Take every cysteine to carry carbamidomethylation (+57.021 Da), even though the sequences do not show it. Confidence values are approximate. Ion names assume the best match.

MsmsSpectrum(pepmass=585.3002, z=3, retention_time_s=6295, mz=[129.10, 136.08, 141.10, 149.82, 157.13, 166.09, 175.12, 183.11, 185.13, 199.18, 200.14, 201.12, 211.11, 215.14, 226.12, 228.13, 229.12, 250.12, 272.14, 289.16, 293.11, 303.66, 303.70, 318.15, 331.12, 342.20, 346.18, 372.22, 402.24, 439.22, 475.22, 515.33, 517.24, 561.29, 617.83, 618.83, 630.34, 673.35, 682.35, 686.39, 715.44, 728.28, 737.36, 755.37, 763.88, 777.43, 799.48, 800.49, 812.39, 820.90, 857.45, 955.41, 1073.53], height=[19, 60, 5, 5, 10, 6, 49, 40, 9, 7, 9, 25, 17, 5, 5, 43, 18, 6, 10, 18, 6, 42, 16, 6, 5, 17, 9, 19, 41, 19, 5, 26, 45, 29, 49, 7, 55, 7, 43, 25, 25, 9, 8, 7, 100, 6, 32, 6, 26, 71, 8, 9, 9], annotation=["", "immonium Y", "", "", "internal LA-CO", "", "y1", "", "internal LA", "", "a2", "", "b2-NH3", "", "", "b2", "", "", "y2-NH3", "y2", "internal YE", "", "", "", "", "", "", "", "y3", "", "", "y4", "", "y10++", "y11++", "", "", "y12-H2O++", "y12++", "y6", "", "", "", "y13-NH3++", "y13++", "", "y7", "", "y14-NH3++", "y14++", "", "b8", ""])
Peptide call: INYELANDLGNLLNR and a sodium ion in place of a proton (+21.982 Da), position not fixed by the fragments 90%

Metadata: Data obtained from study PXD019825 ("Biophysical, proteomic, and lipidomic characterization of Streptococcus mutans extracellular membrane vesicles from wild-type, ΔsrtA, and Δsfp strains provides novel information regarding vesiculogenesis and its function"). Sample source (organism): Streptococcus mutans serotype C. Recorded for this sample: material: cytoplasmic membrane; medium: Terleckyj defined medium; genotype: wild type. Peptides were produced with trypsin as the protease. Acquisition was done on Q Exactive HF.